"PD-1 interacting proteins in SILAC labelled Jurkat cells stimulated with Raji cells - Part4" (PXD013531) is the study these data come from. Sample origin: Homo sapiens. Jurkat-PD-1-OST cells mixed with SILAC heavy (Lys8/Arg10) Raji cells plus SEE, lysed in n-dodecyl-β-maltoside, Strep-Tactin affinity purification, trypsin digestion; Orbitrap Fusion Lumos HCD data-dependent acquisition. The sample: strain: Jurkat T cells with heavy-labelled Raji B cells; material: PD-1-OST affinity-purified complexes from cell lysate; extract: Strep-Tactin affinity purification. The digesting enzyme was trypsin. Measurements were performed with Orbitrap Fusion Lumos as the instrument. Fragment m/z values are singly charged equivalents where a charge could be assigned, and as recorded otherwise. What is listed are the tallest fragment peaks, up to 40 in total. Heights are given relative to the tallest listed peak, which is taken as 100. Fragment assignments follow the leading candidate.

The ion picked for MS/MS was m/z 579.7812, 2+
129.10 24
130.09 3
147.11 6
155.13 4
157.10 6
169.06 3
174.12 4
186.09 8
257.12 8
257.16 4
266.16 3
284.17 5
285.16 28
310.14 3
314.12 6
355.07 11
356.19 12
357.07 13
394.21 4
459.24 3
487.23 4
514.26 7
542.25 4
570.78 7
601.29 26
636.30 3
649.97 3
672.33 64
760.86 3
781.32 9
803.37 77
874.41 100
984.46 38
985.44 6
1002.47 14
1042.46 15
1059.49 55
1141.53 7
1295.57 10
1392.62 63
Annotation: 155.13: y1; 284.17: y2; 514.26: y4; 601.29: y5; 672.33: y6; 803.37: y7; 874.41: y8; 1002.47: y9; 1059.49: y10; 157.10: b2; 285.16: b3; 356.19: b4; 487.23: b5; 266.16: y2-H2O; 984.46: y9-H2O; 985.44: y9-NH3; 1042.46: y10-NH3; 129.10: a2; 257.16: a3; 459.24: a5; 570.78: prec-H2O++; 186.09: int GQ; 257.12: int GQA
First choice: VGQAMASTEEK[+8.0142] (99%)
Elemental formula: C40[13C]6H79N11[15N]2O19S
Precursor error: +0.1 ppm
Bonds covered: 9 of 10
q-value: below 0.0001
Protein: Dolichyl-diphosphooligosaccharide--protein glycosyltransferase subunit STT3A (STT3A, P46977)
Residues: 555-565
Organism: Homo sapiens
Precursor neutral mass: 1157.548 Da
Stretches of unproven order: T8-E9